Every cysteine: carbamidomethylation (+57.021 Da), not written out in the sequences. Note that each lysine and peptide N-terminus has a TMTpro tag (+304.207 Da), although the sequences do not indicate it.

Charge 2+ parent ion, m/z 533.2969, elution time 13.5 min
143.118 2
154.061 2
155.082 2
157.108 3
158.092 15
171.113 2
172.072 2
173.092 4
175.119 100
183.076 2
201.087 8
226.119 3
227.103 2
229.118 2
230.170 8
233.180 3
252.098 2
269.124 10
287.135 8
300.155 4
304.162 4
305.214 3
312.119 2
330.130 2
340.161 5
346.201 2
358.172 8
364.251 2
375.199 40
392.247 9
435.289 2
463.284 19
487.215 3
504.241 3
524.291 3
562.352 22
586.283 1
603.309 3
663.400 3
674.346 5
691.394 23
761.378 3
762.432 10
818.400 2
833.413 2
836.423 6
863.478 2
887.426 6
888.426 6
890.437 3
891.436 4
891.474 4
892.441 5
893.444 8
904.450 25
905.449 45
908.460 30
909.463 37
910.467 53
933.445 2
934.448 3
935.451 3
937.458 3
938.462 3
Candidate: SAVEAER 99%
Precursor mass error: +0.5 ppm; Matched intensity: 53%; Bond coverage: 6 of 6; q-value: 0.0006; Observed mass: 1064.579 Da; Order taken from the database: none
Assigned peaks: 143.118 is AV-CO internal, 157.108 is y1-H2O, 158.092 is y1-NH3, 171.113 is AV internal, 173.092 is EA-CO internal, 175.119 is y1, 183.076 is EA-H2O internal, 201.087 is EA internal, 229.118 is VE internal, 287.135 is y2-NH3, 300.155 is AVE internal, 304.162 is y2, 305.214 is cleaved tag, 312.119 is EAE-H2O internal, 330.130 is EAE internal, 358.172 is y3-NH3, 364.251 is a1, 375.199 is y3, 392.247 is b1, 435.289 is a2, 463.284 is b2, 487.215 is y4-NH3, 504.241 is y4, 524.291 is p-H2O^2+, 562.352 is b3, 586.283 is y5-NH3, 603.309 is y5, 663.400 is a4, 674.346 is y6, 691.394 is b4, 762.432 is b5, 863.478 is a6, 891.474 is b6

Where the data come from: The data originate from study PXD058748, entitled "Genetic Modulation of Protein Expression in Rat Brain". The sample originates from Rattus norvegicus. Conditions of this sample: material: whole brain. Proteins were subjected to digestion with trypsin. Fragmentation was carried out by HCD, with Orbitrap Fusion as the instrument.